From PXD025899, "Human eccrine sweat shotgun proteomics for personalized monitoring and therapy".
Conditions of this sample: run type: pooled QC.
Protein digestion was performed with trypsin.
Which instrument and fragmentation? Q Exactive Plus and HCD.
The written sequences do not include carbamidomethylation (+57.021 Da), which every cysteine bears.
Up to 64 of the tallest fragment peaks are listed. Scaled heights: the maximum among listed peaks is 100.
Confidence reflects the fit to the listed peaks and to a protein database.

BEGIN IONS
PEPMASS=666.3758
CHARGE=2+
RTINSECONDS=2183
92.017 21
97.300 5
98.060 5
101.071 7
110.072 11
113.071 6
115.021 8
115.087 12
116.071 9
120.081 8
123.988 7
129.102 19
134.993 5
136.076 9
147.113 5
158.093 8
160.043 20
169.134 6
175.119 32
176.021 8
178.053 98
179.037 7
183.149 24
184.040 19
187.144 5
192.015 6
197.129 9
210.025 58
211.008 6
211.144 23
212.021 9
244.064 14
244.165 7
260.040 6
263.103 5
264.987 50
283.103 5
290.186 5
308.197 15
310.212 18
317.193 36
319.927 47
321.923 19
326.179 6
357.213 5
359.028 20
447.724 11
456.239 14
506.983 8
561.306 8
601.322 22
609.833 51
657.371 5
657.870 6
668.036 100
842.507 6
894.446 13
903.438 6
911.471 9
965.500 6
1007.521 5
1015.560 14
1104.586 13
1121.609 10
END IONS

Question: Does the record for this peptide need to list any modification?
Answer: No modifications to list.

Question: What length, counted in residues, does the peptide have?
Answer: Residues: 12.

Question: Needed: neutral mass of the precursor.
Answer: It is 1330.737 Da, since (m/z − 1.00728) × 2 gives that value.

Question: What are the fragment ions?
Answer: y1-NH3 = 158.093 | y1 = 175.119 | a2 = 183.149 | b2 = 211.144 | b3-H2O = 290.186 | b3 = 308.197 | y3 = 317.193 | y8-NH3++ = 447.724 | y8++ = 456.239 | y10++ = 561.306 | y11-NH3++ = 601.322 | y11++ = 609.833 | p-H2O++ = 657.371 | p-NH3++ = 657.870 | y8-NH3 = 894.446 | y8 = 911.471 | y9-NH3 = 1007.521 | b9 = 1015.560 | y10-NH3 = 1104.586 | y10 = 1121.609

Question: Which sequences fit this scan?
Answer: LPPLPPREDAAR
Confidence: very strong, 99%